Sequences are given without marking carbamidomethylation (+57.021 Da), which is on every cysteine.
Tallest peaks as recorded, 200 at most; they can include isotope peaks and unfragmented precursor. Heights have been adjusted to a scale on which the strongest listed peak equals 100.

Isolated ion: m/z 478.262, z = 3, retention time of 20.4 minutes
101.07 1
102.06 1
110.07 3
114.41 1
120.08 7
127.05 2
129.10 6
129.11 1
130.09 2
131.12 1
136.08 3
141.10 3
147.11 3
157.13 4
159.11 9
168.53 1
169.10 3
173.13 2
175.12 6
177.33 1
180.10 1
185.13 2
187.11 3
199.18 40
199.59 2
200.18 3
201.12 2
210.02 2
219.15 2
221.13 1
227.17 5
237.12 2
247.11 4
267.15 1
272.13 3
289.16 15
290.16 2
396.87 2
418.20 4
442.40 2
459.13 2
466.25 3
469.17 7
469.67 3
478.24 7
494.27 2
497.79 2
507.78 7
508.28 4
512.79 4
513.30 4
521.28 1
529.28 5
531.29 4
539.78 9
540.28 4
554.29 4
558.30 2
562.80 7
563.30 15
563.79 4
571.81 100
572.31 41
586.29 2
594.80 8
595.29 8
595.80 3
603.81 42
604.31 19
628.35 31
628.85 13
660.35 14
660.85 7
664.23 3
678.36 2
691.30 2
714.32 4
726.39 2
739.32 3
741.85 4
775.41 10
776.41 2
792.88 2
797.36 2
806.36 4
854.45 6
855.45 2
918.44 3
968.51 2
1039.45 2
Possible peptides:
  LIQM[Oxidation]RPFLENR | 99%
Modified residues: oxidation on M4; Chemical formula: C63H105N19O17S; Calculated mass: 1431.7657 Da; Share of listed intensity explained: 70%; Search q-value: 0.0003; Organism: Homo sapiens; Measured neutral mass: 1431.764 Da
Explained peaks:
* 571.81 = y9-64^2+
* 603.81 = y9^2+
* 572.31 = y9-64^2+ 13C
* 199.18 = a2
* 628.35 = y10-64^2+
* 604.31 = y9^2+ 13C
* 289.16 = y2
* 660.35 = y10^2+
* 628.85 = y10-64^2+ 13C
* 775.41 = y6
* 539.78 = y8^2+
* 595.29 = y9-17^2+
* 594.80 = y9-18^2+
* 507.78 = y8-64^2+
* 120.08 = immonium F
* 660.85 = y10^2+ 13C
* 175.12 = y1
* 227.17 = b2
* 508.28 = y8-64^2+ 13C
* 540.28 = y8^2+ 13C
* 531.29 = y4
* 418.20 = y3
* 595.80 = y9-17^2+ 13C
* 272.13 = y2-17
* 466.25 = y7^2+
* 200.18 = a2 13C
* 776.41 = y6 13C
* 678.36 = y5
* 290.16 = y2 13C
* 101.07 = immonium Q
* 102.06 = immonium E

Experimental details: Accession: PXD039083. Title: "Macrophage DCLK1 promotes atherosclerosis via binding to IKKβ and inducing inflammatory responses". Origin (species): Homo sapiens. The peptides result from digestion with trypsin. Tandem mass spectra were obtained on Q Exactive Plus by means of HCD fragmentation.